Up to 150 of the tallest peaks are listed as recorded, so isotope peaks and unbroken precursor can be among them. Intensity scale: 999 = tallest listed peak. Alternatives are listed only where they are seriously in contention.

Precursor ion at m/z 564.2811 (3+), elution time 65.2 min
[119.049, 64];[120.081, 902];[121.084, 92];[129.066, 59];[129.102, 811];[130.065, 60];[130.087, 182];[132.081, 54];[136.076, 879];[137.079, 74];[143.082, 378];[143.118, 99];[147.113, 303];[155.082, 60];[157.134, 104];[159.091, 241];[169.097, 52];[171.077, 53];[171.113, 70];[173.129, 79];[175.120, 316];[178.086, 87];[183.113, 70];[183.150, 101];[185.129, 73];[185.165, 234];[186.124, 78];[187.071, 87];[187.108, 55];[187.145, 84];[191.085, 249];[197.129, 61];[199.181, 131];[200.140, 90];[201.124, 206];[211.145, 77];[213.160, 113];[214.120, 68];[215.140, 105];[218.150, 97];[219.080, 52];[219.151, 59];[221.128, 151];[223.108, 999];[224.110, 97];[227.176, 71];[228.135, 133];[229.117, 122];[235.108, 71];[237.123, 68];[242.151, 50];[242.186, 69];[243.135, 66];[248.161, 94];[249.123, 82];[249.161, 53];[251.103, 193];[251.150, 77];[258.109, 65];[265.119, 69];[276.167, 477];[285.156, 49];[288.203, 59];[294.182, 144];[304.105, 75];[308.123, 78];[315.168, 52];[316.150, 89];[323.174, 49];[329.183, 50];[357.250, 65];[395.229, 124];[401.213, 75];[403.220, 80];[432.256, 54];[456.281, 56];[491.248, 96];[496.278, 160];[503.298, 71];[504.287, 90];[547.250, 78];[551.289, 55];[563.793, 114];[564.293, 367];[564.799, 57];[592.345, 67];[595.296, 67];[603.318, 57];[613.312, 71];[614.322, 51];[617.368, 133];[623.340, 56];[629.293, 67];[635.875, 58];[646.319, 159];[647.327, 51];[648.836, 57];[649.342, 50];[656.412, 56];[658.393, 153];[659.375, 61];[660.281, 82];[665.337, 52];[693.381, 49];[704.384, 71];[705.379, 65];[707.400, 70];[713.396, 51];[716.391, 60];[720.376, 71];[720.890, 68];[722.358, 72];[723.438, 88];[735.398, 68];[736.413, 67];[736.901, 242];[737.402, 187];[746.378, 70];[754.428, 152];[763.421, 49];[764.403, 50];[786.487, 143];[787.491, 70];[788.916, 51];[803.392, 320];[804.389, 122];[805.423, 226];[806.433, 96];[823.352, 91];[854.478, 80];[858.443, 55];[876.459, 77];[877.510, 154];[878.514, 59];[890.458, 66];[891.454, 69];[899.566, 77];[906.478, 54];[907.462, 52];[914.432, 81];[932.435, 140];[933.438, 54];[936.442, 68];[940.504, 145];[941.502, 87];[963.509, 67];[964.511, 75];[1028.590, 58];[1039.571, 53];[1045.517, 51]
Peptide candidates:
1. VLGNFDLEGSYTFTK (99%)
PTMs: none | Calculated mass: 1689.8250 Da | Intensity explained: 29% | Bonds covered: 9 of 14 | Order not shown by the fragments: V1-L2, G3-D6, S10-Y11
Peak annotations: 147.113 y1, 248.161 y2, 395.229 y3, 496.278 y4, 746.378 y6, 803.392 y7, 932.435 y8, 1045.517 y9, 213.160 b2, 646.319 b6, 129.102 y1-H2O, 130.087 y1-NH3, 914.432 y8-H2O, 629.293 b6-NH3, 185.165 a2, 242.186 a3, 285.156 int LGN, 308.123 int GSY, 120.081 imm F, 136.076 imm Y, 121.084 imm F 13C, 137.079 imm Y 13C, 647.327 b6 13C, 804.389 y7 13C, 933.438 y8 13C

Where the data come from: Sample from Maribacter sp. MAR_2009_72. Sample details: strain: MAR_2009_72 (DSM 29384); material: cells; medium: HaHa_100V with 0.3 g/L casamino acids; treatment: galactose; dose: 2 g/L; time: harvest at OD600 0.25. Digestion was done with trypsin. Instrument: Q Exactive HF (fragmentation by HCD).